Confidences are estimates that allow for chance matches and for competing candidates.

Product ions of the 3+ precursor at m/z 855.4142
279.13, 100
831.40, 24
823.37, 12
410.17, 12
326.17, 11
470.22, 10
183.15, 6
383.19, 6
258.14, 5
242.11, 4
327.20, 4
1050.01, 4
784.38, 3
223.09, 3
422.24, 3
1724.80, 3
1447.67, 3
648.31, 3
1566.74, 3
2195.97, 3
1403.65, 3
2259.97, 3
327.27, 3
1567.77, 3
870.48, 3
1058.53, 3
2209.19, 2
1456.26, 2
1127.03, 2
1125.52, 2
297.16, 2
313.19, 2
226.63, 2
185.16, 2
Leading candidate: GISGPLDSISAYC[Carbamidomethyl]FKHPPVQMPY
P(correct): 0.90
Other contenders: nothing close
Theoretical neutral mass: 2563.2240 Da | Precursor error: -1.2 ppm | Backbone bonds with an ion: 8 of 22 | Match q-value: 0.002 | Species: Nitrososphaera viennensis | Precursor neutral mass: 2563.221 Da | Peptide ends: one end was not made by the enzyme
Matched peaks: 242.11: internal SGP, 258.14: b3, 279.13: y2, 297.16: b4-H2O, 326.17: internal PLD, 383.19: internal GPLD, 410.17: y3, 422.24: internal PPVQ, 831.40: y7, 1125.52: y19^2, 1403.65: y11, 1566.74: y12, 1724.80: y14

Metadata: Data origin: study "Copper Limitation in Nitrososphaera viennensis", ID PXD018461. Taxonomy: Nitrososphaera viennensis EN76. Sample conditions: strain: EN76; material: cells; treatment: copper limitation (TETA chelator); time: 13 days; extract: TRIzol protein extract. Proteins were cut into peptides with trypsin. The measurements were made on Q Exactive Plus. Where isotope peaks gave a fragment's charge, it was converted to its singly charged m/z.